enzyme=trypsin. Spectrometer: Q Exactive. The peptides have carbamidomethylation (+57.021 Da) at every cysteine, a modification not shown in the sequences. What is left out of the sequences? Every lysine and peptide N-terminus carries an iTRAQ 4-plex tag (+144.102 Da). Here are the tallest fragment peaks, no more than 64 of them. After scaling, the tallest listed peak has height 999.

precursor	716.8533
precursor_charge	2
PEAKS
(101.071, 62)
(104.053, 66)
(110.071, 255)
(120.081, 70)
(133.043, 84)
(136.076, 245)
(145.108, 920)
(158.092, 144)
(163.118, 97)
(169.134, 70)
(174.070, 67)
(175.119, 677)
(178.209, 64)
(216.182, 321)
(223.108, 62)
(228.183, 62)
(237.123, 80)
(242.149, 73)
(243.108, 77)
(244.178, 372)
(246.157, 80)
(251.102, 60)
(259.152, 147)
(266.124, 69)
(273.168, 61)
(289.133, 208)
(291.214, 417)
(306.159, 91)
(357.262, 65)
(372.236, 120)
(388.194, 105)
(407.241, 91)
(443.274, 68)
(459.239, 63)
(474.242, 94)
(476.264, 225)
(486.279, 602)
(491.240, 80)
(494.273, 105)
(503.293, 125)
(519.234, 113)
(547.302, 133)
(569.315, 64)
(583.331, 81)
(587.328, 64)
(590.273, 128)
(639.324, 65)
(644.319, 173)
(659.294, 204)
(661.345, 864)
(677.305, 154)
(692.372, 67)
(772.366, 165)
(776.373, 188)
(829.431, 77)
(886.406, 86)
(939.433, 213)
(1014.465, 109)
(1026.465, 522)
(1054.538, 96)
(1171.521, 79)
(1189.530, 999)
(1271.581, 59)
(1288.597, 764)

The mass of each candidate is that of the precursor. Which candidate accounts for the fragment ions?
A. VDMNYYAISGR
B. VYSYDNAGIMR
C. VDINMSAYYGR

Option: B; peptide: VYSYDNAGIMR.

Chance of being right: 0.99
Assignments:
- immonium M, 104.053
- immonium Y, 136.076
- cleaved tag, 145.108
- y1-NH3, 158.092
- y1, 175.119
- a1, 216.182
- int. YS-CO, 223.108
- int. AGI, 242.149
- int. NAG, 243.108
- b1, 244.178
- int. YS, 251.102
- y2-NH3, 289.133
- y2, 306.159
- b2, 407.241
- y4-NH3, 459.239
- y4, 476.264
- b3, 494.273
- y5, 547.302
- b4-H2O, 639.324
- y6-NH3, 644.319
- y6, 661.345
- b5, 772.366
- y7, 776.373
- b6, 886.406
- y8, 939.433
- b8, 1014.465
- y9, 1026.465
- y10-H2O, 1171.521
- y10, 1189.530